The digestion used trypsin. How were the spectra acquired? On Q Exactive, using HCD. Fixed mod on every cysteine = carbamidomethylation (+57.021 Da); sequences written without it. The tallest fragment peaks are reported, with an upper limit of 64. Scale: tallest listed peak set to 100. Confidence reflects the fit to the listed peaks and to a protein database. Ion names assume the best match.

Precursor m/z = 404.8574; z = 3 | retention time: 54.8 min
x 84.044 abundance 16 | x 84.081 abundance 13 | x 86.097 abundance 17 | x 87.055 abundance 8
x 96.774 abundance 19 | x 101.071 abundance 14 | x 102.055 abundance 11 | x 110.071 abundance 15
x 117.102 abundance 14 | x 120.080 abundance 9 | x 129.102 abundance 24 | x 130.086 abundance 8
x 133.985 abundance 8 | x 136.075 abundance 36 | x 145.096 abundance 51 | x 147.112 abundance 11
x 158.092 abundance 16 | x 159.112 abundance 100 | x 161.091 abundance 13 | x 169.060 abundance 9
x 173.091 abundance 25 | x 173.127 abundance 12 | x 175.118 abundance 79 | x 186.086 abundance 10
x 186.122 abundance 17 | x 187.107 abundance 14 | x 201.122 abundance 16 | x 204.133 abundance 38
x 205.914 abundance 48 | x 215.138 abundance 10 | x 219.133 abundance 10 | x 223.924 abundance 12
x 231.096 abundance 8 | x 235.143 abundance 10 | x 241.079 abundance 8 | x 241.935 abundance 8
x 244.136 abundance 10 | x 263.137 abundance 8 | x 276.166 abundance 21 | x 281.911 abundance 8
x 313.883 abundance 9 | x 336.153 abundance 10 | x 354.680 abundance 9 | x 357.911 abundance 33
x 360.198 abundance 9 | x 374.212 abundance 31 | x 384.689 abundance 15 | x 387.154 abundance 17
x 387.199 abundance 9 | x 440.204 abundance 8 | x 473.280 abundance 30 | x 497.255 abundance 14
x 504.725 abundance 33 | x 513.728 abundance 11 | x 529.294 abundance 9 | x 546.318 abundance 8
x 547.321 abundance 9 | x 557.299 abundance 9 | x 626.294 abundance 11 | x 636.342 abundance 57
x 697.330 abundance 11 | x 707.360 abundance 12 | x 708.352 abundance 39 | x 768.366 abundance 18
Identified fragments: y1 +R 175.118; y3 +NA 360.198; y4 +H 497.255; y5 +E 626.294; y6 +A 697.330; y7 +A 768.366; y7^2 384.689; y9^2 +EE 513.728; b2 +SV 187.107; y1-17 158.092; y8-18^2 440.204; y9-18^2 504.725; a2 159.112; E-18 immonium 84.044; N immonium 87.055; E immonium 102.055; H immonium 110.071
Call: SVEEAAEHNAR
Probability: 99%
Runners-up: n/a
Modified residues: none; Formula: C48H77N17O20; Calculated monoisotopic mass: 1211.5531 Da; Error: -2.2 ppm; Explained intensity: 32%; Cleavages seen: 7 of 10; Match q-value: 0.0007; Specificity: one end was not made by the enzyme